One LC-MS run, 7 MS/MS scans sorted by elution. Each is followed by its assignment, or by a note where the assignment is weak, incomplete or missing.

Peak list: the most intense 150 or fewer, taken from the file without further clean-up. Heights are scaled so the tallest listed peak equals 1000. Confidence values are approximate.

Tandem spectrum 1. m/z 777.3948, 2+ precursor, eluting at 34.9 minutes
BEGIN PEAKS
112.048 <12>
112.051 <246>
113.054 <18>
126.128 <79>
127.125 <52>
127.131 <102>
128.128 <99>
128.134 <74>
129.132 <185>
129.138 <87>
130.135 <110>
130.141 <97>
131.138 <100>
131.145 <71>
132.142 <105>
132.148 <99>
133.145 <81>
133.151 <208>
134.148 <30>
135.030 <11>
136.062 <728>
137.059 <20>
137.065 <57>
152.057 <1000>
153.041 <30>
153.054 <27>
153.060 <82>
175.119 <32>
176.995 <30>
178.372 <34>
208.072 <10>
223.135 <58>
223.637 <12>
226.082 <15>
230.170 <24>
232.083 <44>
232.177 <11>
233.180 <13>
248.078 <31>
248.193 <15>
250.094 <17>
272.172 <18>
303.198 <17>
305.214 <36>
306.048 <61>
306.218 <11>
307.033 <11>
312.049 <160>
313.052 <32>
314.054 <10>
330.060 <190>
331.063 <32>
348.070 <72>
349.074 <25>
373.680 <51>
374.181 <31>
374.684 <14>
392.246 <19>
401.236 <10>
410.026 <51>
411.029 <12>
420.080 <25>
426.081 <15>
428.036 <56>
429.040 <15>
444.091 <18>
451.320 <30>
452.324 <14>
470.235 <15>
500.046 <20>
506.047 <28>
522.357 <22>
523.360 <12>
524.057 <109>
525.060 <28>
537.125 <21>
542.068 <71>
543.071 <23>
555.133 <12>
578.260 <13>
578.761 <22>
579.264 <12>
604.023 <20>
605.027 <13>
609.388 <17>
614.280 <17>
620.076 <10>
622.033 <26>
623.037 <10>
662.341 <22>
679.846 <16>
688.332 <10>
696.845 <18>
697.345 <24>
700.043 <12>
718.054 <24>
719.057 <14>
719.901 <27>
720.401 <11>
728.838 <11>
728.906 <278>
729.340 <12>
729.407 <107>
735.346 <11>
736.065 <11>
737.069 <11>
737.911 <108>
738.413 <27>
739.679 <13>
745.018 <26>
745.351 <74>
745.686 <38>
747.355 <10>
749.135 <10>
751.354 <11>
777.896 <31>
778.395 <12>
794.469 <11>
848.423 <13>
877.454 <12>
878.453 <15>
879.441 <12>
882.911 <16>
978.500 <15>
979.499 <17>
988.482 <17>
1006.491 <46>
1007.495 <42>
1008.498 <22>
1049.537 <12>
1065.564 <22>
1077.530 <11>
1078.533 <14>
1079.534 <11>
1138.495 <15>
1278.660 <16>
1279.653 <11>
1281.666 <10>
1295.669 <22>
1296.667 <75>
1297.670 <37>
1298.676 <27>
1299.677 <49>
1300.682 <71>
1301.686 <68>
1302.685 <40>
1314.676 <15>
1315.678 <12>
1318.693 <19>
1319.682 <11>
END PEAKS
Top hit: (+304.21)-SGSGS(+79.97)GGASAK(+304.21) (50%); (+304.21)-SGS(+79.97)GSGGASAK(+304.21) (35%)
The doubt is over which residue is modified.
What each peak is (first sequence):
126.128 → reporter
127.125 → reporter
127.131 → reporter
128.128 → reporter
128.134 → reporter
129.132 → reporter
129.138 → reporter
130.135 → reporter
130.141 → reporter
131.138 → reporter
131.145 → reporter
132.142 → reporter
132.148 → reporter
133.145 → reporter
133.151 → reporter
134.148 → reporter
305.214 → intact tag
306.218 → intact tag isotope
392.246 → b1
451.320 → y1
452.324 → y1 isotope
522.357 → y2
523.360 → y2 isotope
609.388 → y3
662.341 → b5-98
794.469 → y6

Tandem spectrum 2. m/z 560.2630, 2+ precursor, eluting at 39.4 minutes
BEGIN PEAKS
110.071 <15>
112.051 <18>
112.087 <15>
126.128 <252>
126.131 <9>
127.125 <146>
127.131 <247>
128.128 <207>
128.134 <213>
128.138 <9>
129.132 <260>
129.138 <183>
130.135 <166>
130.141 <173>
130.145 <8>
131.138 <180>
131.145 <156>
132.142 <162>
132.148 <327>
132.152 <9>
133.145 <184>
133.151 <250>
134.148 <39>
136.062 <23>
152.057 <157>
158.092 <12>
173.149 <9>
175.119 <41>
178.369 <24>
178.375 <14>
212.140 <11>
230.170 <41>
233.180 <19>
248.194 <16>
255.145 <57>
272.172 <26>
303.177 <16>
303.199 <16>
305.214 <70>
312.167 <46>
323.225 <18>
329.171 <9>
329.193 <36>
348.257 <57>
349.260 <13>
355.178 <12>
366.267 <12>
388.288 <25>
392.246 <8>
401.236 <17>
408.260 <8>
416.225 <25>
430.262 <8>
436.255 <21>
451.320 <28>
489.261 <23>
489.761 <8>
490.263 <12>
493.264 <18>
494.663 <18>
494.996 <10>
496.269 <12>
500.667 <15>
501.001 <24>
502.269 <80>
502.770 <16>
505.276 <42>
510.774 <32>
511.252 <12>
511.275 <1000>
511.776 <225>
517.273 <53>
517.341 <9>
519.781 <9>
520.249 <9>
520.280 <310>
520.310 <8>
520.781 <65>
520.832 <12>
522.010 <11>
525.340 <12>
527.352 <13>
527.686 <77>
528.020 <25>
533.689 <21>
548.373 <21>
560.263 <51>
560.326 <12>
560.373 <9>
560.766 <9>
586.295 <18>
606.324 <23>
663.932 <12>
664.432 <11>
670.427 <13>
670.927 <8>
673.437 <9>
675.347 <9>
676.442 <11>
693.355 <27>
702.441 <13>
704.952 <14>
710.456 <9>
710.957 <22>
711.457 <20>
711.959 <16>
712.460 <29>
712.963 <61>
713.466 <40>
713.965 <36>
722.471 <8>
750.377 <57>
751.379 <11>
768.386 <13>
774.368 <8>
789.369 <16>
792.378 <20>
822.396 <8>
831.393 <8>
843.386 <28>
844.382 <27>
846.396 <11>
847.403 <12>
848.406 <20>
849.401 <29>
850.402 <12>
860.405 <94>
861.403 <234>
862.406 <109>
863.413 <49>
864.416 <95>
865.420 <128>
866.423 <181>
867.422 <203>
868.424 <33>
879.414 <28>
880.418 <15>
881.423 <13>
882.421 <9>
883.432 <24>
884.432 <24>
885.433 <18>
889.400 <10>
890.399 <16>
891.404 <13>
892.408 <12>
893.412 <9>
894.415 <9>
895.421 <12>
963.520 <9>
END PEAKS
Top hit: (+304.21)-MS(+79.97)TSGPR (99%)
Chemical formula: C36[13C]7H76N11[15N]2O17PS
Error: -0.1 ppm
What each peak is:
112.087 → imm. R-17
126.128 → reporter
126.131 → reporter
127.125 → reporter
127.131 → reporter
128.128 → reporter
128.134 → reporter
128.138 → reporter
129.132 → reporter
129.138 → reporter
130.135 → reporter
130.141 → reporter
130.145 → reporter
131.138 → reporter
131.145 → reporter
132.142 → reporter
132.148 → reporter
132.152 → reporter
133.145 → reporter
133.151 → reporter
134.148 → reporter
158.092 → y1-17
175.119 → y1
255.145 → y2-17
272.172 → y2
305.214 → intact tag
312.167 → y3-17
329.193 → y3
408.260 → a1
416.225 → y4
436.255 → b1
505.276 → b2-98
511.275 → parent-98^2+
511.776 → parent-98^2+ isotope
517.273 → y5
560.263 → parent^2+
560.766 → parent^2+ isotope
586.295 → y6-98
606.324 → b3-98
693.355 → b4-98
750.377 → b5-98
751.379 → b5-98 isotope

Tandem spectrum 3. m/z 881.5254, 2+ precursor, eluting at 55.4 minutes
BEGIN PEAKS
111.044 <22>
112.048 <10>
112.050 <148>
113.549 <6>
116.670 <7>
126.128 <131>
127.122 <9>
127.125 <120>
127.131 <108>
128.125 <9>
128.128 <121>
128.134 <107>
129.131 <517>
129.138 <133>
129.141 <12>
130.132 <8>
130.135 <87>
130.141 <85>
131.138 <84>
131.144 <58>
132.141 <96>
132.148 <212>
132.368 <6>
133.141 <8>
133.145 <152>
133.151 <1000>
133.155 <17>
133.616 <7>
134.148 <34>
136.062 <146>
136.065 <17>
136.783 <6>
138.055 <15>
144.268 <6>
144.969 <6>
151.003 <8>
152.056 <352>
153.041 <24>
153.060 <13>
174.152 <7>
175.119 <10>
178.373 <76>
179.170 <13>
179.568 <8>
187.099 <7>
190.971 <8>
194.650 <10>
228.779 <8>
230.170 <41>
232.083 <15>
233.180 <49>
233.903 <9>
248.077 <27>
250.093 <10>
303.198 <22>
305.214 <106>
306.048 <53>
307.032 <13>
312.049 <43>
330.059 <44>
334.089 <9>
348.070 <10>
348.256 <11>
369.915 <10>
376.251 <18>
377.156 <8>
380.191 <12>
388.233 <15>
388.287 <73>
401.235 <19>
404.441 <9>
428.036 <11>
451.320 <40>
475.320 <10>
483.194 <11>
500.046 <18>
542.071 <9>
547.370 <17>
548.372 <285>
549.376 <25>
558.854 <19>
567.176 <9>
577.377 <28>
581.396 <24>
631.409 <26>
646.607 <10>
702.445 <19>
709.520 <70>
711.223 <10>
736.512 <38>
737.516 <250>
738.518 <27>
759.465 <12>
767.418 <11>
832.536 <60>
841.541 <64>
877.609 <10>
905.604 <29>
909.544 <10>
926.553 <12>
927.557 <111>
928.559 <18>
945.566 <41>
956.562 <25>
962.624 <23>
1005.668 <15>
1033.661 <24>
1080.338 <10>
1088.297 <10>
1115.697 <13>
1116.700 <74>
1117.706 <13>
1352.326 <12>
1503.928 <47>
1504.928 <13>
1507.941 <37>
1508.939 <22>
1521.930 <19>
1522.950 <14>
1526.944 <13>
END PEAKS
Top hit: (+304.21)-K(+304.21)PAGAT(+79.97)PK(+304.21) (99%)
Chemical formula: C58[13C]21H136N13[15N]6O22P
Error: -0.5 ppm
What each peak is:
126.128 → reporter
127.122 → reporter
127.125 → reporter
127.131 → reporter
128.125 → reporter
128.128 → reporter
128.134 → reporter
129.131 → reporter
129.138 → reporter
129.141 → reporter
130.132 → reporter
130.135 → reporter
130.141 → reporter
131.138 → reporter
131.144 → reporter
132.141 → reporter
132.148 → reporter
133.141 → reporter
133.145 → reporter
133.151 → reporter
133.155 → reporter
134.148 → reporter
305.214 → intact tag
451.320 → y1
548.372 → y2
549.376 → y2 isotope
558.854 → b6-98^2+
631.409 → y3-98
702.445 → y4-98
709.520 → a1
737.516 → b1
738.518 → b1 isotope
759.465 → y5-98
832.536 → parent-98^2+
877.609 → a3
905.604 → b3
927.557 → y7-98
928.559 → y7-98 isotope
962.624 → b4
1005.668 → a5
1033.661 → b5
1116.700 → b6-98
1117.706 → b6-98 isotope

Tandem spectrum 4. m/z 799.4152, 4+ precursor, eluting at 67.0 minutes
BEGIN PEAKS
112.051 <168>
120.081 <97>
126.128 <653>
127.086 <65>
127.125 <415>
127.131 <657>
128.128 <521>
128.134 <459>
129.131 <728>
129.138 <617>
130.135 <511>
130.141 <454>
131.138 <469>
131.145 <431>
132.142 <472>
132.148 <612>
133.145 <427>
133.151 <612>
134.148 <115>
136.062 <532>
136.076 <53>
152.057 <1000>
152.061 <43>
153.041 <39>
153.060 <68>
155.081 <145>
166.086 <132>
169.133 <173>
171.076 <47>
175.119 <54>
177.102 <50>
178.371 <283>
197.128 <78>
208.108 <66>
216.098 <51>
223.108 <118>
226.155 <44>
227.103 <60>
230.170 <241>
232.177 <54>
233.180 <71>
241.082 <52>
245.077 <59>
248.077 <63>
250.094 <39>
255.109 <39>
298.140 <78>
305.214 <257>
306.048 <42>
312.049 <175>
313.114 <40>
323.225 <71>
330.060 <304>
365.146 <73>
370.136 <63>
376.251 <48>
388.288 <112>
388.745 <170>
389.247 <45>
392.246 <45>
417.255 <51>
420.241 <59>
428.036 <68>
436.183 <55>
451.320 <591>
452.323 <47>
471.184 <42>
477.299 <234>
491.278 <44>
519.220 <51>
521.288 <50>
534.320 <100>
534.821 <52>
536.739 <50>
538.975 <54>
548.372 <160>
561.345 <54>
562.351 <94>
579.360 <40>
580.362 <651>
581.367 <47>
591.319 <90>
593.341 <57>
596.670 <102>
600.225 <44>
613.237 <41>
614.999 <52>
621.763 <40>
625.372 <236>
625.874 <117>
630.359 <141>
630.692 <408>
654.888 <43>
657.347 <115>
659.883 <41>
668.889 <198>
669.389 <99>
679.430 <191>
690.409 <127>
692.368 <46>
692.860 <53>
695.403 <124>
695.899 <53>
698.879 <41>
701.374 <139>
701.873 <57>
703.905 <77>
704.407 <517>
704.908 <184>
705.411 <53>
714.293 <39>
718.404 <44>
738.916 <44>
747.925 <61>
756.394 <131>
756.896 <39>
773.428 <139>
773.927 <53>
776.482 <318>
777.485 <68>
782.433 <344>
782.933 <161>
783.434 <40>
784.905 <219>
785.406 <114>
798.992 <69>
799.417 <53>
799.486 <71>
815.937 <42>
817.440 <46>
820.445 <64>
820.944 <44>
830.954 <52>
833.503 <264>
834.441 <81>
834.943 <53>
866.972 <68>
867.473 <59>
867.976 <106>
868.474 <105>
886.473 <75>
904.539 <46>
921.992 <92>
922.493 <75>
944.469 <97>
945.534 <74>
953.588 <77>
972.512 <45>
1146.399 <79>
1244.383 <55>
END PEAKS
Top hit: (+304.21)-SEK(+304.21)PAQSASS(+79.97)PEATSGSAGPVEK(+304.21) (75%); (+304.21)-SEK(+304.21)PAQSAS(+79.97)SPEATSGSAGPVEK(+304.21) (20%)
The doubt is over which residue is modified.
What each peak is (first sequence):
126.128 → reporter
127.125 → reporter
127.131 → reporter
128.128 → reporter
128.134 → reporter
129.131 → reporter
129.138 → reporter
130.135 → reporter
130.141 → reporter
131.138 → reporter
131.145 → reporter
132.142 → reporter
132.148 → reporter
133.145 → reporter
133.151 → reporter
134.148 → reporter
216.098 → internal GSA
298.140 → internal PEA
305.214 → intact tag
388.745 → y4^2+
389.247 → y4^2+ isotope
392.246 → b1
417.255 → y5^2+
451.320 → y1
452.323 → y1 isotope
477.299 → b3^2+
521.288 → b2
561.345 → b5^2+
562.351 → y2-18
580.362 → y2
581.367 → y2 isotope
625.372 → b6^2+
625.874 → b6^2+ isotope
659.883 → b7-18^2+
668.889 → b7^2+
669.389 → b7^2+ isotope
679.430 → y3
695.403 → b8-18^2+
695.899 → b8-18^2+ isotope
704.407 → b8^2+
704.908 → b8^2+ isotope
705.411 → b8^2+ 2nd isotope
738.916 → b9-18^2+
747.925 → b9^2+
776.482 → y4
777.485 → y4 isotope
782.433 → b10-98^2+
782.933 → b10-98^2+ isotope
783.434 → b10-98^2+ 2nd isotope
799.417 → parent^4+
830.954 → b11-98^2+
833.503 → y5
904.539 → y6
944.469 → b12^2+
953.588 → b3

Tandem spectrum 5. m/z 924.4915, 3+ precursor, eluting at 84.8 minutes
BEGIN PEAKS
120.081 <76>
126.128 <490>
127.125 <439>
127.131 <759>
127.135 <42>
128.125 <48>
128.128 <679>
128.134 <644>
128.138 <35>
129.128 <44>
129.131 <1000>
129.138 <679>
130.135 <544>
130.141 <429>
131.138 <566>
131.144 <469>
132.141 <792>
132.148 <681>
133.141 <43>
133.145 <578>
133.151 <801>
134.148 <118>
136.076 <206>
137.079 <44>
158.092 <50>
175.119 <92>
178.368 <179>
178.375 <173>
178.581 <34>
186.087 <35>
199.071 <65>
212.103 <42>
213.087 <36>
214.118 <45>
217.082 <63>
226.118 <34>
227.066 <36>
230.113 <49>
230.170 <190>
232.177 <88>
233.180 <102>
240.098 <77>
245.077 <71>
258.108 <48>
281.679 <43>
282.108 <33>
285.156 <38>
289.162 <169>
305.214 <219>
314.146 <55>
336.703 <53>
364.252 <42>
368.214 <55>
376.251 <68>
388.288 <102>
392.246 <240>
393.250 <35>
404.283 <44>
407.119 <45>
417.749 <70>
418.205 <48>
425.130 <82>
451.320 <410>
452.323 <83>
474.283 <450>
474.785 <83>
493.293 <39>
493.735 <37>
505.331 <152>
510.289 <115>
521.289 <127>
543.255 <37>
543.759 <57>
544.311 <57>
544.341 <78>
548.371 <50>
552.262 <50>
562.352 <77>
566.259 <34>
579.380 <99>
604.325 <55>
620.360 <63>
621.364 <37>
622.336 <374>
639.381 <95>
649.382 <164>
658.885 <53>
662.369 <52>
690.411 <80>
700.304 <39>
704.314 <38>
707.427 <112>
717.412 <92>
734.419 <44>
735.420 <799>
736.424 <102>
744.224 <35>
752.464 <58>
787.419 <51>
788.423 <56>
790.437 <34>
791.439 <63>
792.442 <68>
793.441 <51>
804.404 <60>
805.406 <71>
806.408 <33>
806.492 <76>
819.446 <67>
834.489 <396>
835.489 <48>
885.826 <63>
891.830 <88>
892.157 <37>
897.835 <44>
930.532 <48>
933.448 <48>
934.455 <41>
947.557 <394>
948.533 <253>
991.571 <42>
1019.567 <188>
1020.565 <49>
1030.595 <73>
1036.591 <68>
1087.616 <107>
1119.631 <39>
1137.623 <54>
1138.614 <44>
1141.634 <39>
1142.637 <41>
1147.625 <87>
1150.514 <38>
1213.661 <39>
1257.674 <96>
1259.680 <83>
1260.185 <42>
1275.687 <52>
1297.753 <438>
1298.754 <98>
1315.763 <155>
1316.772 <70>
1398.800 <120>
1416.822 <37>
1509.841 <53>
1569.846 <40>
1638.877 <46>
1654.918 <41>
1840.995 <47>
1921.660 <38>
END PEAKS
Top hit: (+304.21)-SETLVNAQQTPLGT(+79.97)PK(+304.21)ENR (99%)
Chemical formula: C103[13C]14H198N29[15N]4O41P
Error: +0.5 ppm
What each peak is:
126.128 → reporter
127.125 → reporter
127.131 → reporter
127.135 → reporter
128.125 → reporter
128.128 → reporter
128.134 → reporter
128.138 → reporter
129.128 → reporter
129.131 → reporter
129.138 → reporter
130.135 → reporter
130.141 → reporter
131.138 → reporter
131.144 → reporter
132.141 → reporter
132.148 → reporter
133.141 → reporter
133.145 → reporter
133.151 → reporter
134.148 → reporter
158.092 → y1-17
175.119 → y1
186.087 → internal NA
212.103 → internal QT-18
214.118 → internal VN
230.113 → internal QT
285.156 → internal VNA
289.162 → y2
305.214 → intact tag
314.146 → internal NAQ
364.252 → a1
392.246 → b1
393.250 → b1 isotope
418.205 → y3
474.283 → y5^2+
474.785 → y5^2+ isotope
493.293 → a2
521.289 → b2
544.311 → y7-98^2+
544.341 → internal K(+304.21)E-18
562.352 → internal K(+304.21)E
604.325 → b3-18
622.336 → b3
649.382 → y9-98^2+
707.427 → a4
717.412 → b4-18
735.420 → b4
736.424 → b4 isotope
804.404 → y11-17^2+
806.492 → a5
834.489 → b5
835.489 → b5 isotope
891.830 → parent-98^3+
892.157 → parent-98^3+ isotope
947.557 → y5
948.533 → b6
991.571 → a7
1019.567 → b7
1020.565 → b7 isotope
1030.595 → y6-98
1087.616 → y7-98
1119.631 → a8
1141.634 → y18-98^2+
1147.625 → b8
1257.674 → b9-18
1275.687 → b9
1297.753 → y9-98
1298.754 → y9-98 isotope
1398.800 → y10-98
1569.846 → b12-17
1654.918 → y12-98

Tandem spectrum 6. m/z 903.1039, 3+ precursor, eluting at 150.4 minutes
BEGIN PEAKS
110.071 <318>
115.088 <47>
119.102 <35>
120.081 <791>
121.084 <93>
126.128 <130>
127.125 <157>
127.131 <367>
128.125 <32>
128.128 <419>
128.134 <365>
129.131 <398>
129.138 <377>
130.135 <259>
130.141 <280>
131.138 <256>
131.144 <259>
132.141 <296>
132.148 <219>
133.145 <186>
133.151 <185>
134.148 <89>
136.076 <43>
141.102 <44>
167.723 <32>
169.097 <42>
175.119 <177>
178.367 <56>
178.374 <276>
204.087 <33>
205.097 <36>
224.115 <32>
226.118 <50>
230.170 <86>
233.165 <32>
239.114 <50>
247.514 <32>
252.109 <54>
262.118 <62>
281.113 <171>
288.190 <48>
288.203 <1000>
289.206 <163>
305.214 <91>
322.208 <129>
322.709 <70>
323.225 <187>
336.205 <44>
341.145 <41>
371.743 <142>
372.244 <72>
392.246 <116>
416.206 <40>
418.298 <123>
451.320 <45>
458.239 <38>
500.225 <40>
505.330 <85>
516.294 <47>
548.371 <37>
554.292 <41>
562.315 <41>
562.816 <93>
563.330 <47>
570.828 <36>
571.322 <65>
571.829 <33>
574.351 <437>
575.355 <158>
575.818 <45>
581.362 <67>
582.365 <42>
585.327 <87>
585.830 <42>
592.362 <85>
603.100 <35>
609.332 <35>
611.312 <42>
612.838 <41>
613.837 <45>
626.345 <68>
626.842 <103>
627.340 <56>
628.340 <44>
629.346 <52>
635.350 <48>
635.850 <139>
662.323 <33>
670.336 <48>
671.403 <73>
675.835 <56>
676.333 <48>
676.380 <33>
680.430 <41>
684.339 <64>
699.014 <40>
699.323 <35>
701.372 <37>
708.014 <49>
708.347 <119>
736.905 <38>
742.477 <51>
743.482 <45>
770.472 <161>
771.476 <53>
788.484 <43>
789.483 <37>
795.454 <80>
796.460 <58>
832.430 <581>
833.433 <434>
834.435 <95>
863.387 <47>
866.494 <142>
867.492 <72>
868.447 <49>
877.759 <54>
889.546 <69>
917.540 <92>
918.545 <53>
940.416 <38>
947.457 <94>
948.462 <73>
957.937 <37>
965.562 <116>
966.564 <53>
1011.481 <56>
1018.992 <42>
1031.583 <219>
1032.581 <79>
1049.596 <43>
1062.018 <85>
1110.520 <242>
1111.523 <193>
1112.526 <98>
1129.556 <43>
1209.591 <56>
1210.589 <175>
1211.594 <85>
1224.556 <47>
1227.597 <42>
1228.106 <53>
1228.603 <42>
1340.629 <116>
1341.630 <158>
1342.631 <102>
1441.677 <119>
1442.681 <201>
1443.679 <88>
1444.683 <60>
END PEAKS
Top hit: (+304.21)-SLS(+79.97)PVFNHTMVYDGFGPADLR (99%)
Chemical formula: C113[13C]7H181N28[15N]2O37PS
Error: +2.2 ppm
What each peak is:
110.071 → imm. H
120.081 → imm. F
121.084 → imm. F isotope
126.128 → reporter
127.125 → reporter
127.131 → reporter
128.125 → reporter
128.128 → reporter
128.134 → reporter
129.131 → reporter
129.138 → reporter
130.135 → reporter
130.141 → reporter
131.138 → reporter
131.144 → reporter
132.141 → reporter
132.148 → reporter
133.145 → reporter
133.151 → reporter
134.148 → reporter
136.076 → imm. Y
141.102 → internal PA-28
169.097 → internal PA
175.119 → y1
205.097 → internal GF
224.115 → internal NH-28
226.118 → internal GPA
239.114 → internal HT
252.109 → internal NH
262.118 → internal FN
288.203 → y2
289.206 → y2 isotope
305.214 → intact tag
341.145 → internal GPAD
392.246 → b1
458.239 → internal PVFN
500.225 → internal FNHT
505.330 → b2
554.292 → y5-17
571.322 → y5
574.351 → b3-98
575.355 → b3-98 isotope
611.312 → y6-17
635.350 → b9-98^2+
671.403 → b4-98
684.339 → b9^2+
770.472 → b5-98
771.476 → b5-98 isotope
832.430 → y8
833.433 → y8 isotope
834.435 → y8 2nd isotope
868.447 → b5
917.540 → b6-98
918.545 → b6-98 isotope
947.457 → y9
948.462 → y9 isotope
957.937 → b14-18^2+
1031.583 → b7-98
1032.581 → b7-98 isotope
1110.520 → y10
1111.523 → y10 isotope
1112.526 → y10 2nd isotope
1129.556 → b7
1209.591 → y11
1340.629 → y12
1341.630 → y12 isotope
1342.631 → y12 2nd isotope
1441.677 → y13
1442.681 → y13 isotope
1443.679 → y13 2nd isotope
1444.683 → y13 3rd isotope

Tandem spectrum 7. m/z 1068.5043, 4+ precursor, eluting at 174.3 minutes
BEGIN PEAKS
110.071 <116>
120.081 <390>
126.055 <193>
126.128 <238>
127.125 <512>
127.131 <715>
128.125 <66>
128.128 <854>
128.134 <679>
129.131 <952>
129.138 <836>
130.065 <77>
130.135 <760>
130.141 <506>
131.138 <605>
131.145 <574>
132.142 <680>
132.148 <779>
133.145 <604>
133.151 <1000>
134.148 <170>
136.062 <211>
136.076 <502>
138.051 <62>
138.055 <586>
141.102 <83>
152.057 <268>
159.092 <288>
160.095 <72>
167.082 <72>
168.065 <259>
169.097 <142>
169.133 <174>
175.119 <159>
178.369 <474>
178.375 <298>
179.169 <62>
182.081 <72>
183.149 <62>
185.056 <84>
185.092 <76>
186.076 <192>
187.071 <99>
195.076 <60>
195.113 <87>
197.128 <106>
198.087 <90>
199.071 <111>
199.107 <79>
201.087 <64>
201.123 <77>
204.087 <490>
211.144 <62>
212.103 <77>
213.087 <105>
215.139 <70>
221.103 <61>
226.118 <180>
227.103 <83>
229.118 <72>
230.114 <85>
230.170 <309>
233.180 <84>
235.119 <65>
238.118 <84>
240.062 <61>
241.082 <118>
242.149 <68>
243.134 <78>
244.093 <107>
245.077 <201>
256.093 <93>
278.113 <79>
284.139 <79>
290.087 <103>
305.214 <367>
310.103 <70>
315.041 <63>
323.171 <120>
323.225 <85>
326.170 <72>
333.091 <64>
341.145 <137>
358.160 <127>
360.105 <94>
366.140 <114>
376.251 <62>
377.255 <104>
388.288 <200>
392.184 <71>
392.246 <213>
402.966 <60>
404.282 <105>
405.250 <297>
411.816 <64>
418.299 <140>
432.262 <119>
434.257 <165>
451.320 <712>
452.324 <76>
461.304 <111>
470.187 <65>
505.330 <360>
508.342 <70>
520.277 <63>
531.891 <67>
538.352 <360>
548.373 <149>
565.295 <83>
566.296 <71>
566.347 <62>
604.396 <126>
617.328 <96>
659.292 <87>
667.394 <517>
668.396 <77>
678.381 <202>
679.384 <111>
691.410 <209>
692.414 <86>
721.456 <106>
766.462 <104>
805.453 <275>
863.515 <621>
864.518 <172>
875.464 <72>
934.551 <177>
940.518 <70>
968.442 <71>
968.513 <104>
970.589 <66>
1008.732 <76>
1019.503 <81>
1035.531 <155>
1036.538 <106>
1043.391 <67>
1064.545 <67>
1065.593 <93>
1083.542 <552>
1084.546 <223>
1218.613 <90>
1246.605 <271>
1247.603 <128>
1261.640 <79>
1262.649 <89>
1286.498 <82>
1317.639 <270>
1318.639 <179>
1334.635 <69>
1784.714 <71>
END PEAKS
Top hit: (+304.21)-SLWNYDYAPPPLPDQC(+57.02)LS(+79.97)DDEITMMAPVESK(+304.21) (65%); (+304.21)-SLWNYDYAPPPLPDQC(+57.02)LSDDEIT(+79.97)MMAPVESK(+304.21) (35%)
The doubt is over which residue is modified.
What each peak is (first sequence):
126.128 → reporter
127.125 → reporter
127.131 → reporter
128.125 → reporter
128.128 → reporter
128.134 → reporter
129.131 → reporter
129.138 → reporter
130.135 → reporter
130.141 → reporter
131.138 → reporter
131.145 → reporter
132.142 → reporter
132.148 → reporter
133.145 → reporter
133.151 → reporter
134.148 → reporter
136.076 → imm. Y
159.092 → imm. W
160.095 → imm. W isotope
305.214 → intact tag
326.170 → internal LPD
341.145 → internal PDQ
358.160 → internal DEI
360.105 → internal DDE
392.246 → b1
405.250 → internal PPPL
432.262 → y5^2+
451.320 → y1
452.324 → y1 isotope
505.330 → b2
520.277 → internal PPLPD
538.352 → y2
617.328 → internal PPPLPD
667.394 → y3
668.396 → y3 isotope
691.410 → b3
692.414 → b3 isotope
766.462 → y4
805.453 → b4
863.515 → y5
864.518 → y5 isotope
934.551 → y6
940.518 → a5
968.513 → b5
1065.593 → y7
1083.542 → b6
1084.546 → b6 isotope
1218.613 → a7
1246.605 → b7
1247.603 → b7 isotope
1317.639 → b8
1318.639 → b8 isotope

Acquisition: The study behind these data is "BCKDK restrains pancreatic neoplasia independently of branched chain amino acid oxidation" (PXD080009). Taxon: Mus musculus. Mouse pancreas tissue from a KRAS G12D PanIN model was analysed to study the role of BCKDK and BCKDH complex loss in pancreatic neoplasia. Phosphopeptides were enriched and quantified with TMT 16-plex labelling. Conditions of this sample: material: pancreas tissue; extract: phosphopeptide enrichment (Fe-NTA). Protease for the digest: trypsin. Spectra were acquired by HCD fragmentation; the instrument was Orbitrap Fusion Lumos.